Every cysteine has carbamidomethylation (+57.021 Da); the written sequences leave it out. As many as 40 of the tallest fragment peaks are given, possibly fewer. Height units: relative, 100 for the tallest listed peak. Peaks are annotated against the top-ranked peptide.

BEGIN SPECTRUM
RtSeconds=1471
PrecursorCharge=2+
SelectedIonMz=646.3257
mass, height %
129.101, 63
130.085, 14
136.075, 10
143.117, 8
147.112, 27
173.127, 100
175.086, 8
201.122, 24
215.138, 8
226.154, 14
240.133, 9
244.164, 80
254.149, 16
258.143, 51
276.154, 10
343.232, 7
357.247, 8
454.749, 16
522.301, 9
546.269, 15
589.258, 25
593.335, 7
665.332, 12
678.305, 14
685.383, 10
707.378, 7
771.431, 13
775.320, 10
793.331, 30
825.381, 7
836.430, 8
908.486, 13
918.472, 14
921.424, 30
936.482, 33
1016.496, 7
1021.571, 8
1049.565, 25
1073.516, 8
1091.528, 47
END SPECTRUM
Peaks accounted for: 147.112 [y1 +K]; 276.154 [y2 +E]; 678.305 [y5 +AW(+15.99)E]; 793.331 [y6 +D]; 921.424 [y7 +K]; 1091.528 [y9 +GL]; 546.269 [y9(2+)]; 201.122 [b2 +TV]; 258.143 [b3 +G]; 685.383 [b7]; 1016.496 [b9 +W(+15.99)E]; 129.101 [y1-H2O]; 130.085 [y1-NH3]; 589.258 [y4-H2O]; 775.320 [y6-H2O]; 1073.516 [y9-H2O]; 240.133 [b3-H2O]; 173.127 [a2]
Peptide call: TVGLKDAW(+15.99)EEK (confidence 0.75) or anything else (confidence 0.25)
Neutral mass: 1290.637 Da

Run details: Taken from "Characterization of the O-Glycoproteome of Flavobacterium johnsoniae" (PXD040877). This sample is of Flavobacterium johnsoniae UW101 origin. Experimental condition: strain: UW101; material: soluble fraction; extract: SDS-PAGE gel bands, trypsin digest. Enzyme used for proteolysis: trypsin. These spectra were measured on Orbitrap Fusion Lumos.